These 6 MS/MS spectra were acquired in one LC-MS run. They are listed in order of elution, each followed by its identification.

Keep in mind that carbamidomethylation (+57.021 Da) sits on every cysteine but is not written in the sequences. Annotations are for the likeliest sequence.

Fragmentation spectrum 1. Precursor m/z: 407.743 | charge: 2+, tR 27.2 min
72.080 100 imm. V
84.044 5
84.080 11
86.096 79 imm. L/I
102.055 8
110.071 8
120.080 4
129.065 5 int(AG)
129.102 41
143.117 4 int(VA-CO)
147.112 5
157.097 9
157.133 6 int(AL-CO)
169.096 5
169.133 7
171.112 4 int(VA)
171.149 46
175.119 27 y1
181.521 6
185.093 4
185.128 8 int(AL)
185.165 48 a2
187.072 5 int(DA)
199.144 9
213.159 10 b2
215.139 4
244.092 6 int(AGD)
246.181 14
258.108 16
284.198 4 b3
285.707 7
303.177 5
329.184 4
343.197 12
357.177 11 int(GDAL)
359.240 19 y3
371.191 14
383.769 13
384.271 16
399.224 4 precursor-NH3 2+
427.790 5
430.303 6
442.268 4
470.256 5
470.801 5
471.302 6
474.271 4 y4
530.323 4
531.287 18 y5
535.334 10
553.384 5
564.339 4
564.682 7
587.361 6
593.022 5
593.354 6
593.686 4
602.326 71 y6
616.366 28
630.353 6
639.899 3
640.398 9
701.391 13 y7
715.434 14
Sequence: LVAGDALR, probability 99%
Elemental formula: C35H63N11O11 | Calculated monoisotopic mass: 813.4709 Da | Explained intensity: 52% | Cleavages seen: 6 of 7 | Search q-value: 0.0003

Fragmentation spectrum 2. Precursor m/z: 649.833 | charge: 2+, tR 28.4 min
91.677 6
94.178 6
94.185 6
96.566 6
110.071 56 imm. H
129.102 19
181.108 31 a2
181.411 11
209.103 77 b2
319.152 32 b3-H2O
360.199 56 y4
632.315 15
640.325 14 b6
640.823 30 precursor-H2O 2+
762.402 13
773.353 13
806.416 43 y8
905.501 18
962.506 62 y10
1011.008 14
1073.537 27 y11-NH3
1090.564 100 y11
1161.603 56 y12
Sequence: HAQGVFLADGAGR, probability 99%
Elemental formula: C56H87N19O17 | Calculated monoisotopic mass: 1297.6527 Da | Explained intensity: 82% | Cleavages seen: 6 of 12 | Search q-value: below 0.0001

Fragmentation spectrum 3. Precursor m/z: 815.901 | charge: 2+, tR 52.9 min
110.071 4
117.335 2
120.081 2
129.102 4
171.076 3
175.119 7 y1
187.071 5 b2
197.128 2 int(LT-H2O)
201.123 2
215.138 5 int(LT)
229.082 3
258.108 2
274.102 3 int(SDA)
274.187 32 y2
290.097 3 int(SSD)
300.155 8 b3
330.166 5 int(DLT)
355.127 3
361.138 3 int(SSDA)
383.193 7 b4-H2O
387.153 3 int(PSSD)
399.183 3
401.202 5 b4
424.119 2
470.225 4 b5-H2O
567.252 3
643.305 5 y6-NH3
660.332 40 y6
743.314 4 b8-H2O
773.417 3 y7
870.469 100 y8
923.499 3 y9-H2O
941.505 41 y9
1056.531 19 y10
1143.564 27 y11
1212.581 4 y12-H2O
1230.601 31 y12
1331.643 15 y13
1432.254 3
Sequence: ADLTSSDAPLPSSDVR, probability 99%
Elemental formula: C67H111N19O28 | Calculated monoisotopic mass: 1629.7846 Da | Explained intensity: 92% | Cleavages seen: 11 of 15 | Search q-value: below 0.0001

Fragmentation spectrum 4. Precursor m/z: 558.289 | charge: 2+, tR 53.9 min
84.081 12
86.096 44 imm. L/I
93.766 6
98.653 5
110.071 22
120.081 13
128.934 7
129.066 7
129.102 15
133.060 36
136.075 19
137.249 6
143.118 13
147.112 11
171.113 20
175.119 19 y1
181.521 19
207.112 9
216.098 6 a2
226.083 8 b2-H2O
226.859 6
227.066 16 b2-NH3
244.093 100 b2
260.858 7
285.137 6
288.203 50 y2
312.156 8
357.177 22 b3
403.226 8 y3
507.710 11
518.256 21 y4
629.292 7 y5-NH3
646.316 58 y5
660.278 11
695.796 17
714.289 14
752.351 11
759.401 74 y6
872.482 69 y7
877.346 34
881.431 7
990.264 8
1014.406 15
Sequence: DQLLQDDLR, probability 99%
Elemental formula: C46H78N14O18 | Calculated monoisotopic mass: 1114.5619 Da | Explained intensity: 57% | Cleavages seen: 7 of 8 | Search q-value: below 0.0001

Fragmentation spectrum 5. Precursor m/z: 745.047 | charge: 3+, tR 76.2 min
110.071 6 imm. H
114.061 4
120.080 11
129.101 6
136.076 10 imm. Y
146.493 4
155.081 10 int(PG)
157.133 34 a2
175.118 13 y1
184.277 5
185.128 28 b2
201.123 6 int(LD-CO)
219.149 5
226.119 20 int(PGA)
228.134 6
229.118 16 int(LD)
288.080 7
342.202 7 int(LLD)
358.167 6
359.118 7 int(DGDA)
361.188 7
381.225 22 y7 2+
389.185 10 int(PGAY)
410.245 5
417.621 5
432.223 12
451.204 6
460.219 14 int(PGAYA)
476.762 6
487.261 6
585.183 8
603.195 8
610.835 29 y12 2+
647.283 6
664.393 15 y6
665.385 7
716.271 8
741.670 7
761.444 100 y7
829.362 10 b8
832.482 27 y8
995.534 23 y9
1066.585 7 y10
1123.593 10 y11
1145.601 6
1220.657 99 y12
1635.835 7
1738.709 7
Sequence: ALLDEDGDALPGAYAPPHAALR, probability 90%
Elemental formula: C99H153N27O32 | Calculated monoisotopic mass: 2232.1175 Da | Explained intensity: 76% | Cleavages seen: 10 of 21 | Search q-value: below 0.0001

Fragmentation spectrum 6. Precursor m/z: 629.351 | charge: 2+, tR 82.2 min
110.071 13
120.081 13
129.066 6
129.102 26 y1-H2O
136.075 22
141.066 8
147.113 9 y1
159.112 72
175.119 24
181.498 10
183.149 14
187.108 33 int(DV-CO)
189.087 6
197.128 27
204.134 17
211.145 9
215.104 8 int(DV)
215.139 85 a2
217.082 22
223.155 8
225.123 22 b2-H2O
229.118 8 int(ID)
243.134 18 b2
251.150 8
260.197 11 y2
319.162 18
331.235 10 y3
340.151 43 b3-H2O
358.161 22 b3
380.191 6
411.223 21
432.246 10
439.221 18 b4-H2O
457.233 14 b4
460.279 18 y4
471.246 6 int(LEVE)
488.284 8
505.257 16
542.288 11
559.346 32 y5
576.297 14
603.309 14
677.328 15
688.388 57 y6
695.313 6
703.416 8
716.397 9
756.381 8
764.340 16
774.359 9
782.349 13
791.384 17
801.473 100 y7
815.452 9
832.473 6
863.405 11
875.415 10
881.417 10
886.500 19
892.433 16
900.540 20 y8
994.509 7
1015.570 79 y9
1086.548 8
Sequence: EIDVLEVEALK, probability 99%
Elemental formula: C56H96N12O20 | Calculated monoisotopic mass: 1256.6864 Da | Explained intensity: 52% | Cleavages seen: 9 of 10 | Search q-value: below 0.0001

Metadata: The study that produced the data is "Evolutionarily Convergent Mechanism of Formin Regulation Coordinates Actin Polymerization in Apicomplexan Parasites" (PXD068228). The sample originates from Toxoplasma gondii ME49. Proteins were digested with trypsin. Instrument used: Orbitrap Eclipse.